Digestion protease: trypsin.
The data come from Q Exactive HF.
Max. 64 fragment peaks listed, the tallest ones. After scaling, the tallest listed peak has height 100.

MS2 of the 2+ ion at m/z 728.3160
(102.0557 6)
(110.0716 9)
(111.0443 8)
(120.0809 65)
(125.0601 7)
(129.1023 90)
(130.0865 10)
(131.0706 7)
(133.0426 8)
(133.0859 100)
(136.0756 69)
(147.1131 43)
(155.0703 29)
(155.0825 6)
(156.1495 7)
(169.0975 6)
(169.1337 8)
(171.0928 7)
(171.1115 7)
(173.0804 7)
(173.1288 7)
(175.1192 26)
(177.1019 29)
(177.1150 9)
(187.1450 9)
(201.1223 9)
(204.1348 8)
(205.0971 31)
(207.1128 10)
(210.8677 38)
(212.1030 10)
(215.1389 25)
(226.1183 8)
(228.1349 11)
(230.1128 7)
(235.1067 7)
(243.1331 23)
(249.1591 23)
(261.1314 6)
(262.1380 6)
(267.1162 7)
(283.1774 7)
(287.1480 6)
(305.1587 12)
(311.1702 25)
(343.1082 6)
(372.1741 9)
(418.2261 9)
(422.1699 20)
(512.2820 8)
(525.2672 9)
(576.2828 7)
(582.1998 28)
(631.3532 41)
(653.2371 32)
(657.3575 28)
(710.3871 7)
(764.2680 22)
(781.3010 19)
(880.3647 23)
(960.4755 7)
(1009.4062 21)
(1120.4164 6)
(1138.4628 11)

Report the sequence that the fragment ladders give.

The precursor at m/z 728.3160, charge 2+, has a neutral mass of 1454.617 Da.

y series, C-terminal end first, starting from the mass of water plus a proton (19.018):
y1 147.1131: +128.0953 = K
y2 262.1380: +115.0249 = D
y3 422.1699: +160.0319 = C(+57.02)
y4 582.1998: +160.0299 = C(+57.02)
y5 653.2371: +71.0373 = A
y6 781.3010: +128.0639 = Q
y7 880.3647: +99.0637 = V
y8 1009.4062: +129.0415 = E
What is left from the last y ion to MH+: 446.22 = a gap that this step does not resolve

The steps fix [gap 446.22]EVQAC(cam)C(cam)DK, where a mass stands for residues that they leave open.

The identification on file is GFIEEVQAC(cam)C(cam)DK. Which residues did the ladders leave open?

446.22 = GFIE (calculated 446.217)
Total: 1454.617 Da calculated, 1454.617 Da from the precursor.

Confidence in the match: 99%
Assignments: 129.10 [y1-18], 120.08 [immonium F], 147.11 [y1], 653.24 [y5], 205.10 [b2], 177.10 [a2], 582.20 [y4], 880.36 [y7], 764.27 [y6-17], 1009.41 [y8], 422.17 [y3], 781.30 [y6], 130.09 [y1-17], 372.17 [int(IEE)], 133.04 [immonium C(cam)], 262.14 [y2], 102.06 [immonium E]